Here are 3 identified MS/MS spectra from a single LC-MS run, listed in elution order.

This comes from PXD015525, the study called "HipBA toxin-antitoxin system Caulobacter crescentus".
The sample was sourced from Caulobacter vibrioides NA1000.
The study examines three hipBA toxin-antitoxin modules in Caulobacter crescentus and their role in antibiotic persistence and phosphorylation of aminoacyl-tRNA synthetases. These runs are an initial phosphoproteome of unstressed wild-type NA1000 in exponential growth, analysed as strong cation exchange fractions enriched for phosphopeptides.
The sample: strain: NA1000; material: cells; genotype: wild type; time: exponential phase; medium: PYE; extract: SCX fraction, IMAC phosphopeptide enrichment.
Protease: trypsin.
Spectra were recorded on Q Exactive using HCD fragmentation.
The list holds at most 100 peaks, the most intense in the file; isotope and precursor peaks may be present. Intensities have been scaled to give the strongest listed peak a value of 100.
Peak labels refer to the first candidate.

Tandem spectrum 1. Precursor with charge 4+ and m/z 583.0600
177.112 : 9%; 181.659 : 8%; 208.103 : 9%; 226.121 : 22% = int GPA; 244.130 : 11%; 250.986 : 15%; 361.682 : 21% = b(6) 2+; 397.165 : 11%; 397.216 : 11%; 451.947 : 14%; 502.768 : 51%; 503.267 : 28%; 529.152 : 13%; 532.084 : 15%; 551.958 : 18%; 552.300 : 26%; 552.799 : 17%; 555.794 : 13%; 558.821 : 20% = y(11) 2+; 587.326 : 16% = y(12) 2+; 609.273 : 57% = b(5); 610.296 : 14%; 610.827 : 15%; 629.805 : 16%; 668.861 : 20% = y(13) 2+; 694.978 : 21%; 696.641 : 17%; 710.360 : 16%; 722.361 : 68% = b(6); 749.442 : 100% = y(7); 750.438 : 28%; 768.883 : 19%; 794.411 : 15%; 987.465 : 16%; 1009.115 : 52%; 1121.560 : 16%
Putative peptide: RHDAEIVATYGPAAQPHAVAVR
Reliability: 90%
Calculated monoisotopic mass: 2328.2087 Da
Observed mass: 2328.211 Da
Order not fixed by the main ion series: R1-E5, V7-T9, P12-Q15, P16-R22

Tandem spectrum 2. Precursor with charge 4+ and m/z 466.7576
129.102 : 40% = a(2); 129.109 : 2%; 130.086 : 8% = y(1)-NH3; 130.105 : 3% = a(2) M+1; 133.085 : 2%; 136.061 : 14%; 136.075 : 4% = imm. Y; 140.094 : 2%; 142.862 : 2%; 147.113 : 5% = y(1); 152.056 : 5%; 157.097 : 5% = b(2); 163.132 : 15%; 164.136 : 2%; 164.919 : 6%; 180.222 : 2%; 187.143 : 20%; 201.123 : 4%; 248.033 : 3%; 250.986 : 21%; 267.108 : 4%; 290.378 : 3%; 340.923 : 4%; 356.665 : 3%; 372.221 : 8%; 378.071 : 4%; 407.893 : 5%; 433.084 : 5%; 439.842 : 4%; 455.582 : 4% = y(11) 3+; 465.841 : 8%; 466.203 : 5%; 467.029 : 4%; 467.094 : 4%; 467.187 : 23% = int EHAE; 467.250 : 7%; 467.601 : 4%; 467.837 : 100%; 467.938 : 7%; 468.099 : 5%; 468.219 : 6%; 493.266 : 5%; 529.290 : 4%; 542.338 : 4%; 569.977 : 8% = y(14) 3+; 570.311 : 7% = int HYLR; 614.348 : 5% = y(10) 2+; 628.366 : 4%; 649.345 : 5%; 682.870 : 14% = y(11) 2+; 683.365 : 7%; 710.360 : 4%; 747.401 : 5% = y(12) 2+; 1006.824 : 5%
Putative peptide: GVTLEHAEHYLRPTLK
Reliability: 90%
Calculated monoisotopic mass: 1863.0003 Da
Observed mass: 1863.001 Da
Order not fixed by the main ion series: G1-V2, T3-L4, A7-L15

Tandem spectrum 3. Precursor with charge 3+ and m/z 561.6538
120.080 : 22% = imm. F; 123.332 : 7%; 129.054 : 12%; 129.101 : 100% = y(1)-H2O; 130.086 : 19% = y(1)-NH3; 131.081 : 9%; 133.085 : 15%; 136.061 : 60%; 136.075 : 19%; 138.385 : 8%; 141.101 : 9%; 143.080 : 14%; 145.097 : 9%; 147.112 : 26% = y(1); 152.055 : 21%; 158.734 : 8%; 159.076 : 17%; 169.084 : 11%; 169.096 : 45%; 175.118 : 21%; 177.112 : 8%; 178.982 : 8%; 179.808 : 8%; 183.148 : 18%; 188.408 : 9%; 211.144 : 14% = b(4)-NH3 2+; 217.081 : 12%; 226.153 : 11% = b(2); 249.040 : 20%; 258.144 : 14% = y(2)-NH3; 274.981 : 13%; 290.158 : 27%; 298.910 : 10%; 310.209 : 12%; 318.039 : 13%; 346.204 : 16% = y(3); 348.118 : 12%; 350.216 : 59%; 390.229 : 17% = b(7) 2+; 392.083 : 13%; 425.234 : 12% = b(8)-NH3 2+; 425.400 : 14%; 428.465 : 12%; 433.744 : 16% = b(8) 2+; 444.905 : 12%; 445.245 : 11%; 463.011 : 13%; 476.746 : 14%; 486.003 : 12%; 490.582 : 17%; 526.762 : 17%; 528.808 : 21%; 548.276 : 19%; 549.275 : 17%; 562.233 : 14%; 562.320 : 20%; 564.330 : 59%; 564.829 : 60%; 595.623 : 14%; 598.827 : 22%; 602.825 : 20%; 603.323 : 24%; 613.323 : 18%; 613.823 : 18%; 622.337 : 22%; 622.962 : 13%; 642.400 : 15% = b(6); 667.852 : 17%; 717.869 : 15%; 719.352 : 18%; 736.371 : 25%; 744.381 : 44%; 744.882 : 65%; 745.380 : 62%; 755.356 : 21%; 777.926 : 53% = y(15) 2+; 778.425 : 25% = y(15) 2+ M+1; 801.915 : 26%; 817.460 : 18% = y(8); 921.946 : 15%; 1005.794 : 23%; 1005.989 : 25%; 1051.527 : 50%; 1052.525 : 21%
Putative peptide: KPLVFGHSMGGLIAQK
Reliability: 90%
Calculated monoisotopic mass: 1681.9338 Da
Observed mass: 1681.940 Da
Order not fixed by the main ion series: L3-G6, M9-I13, A14-Q15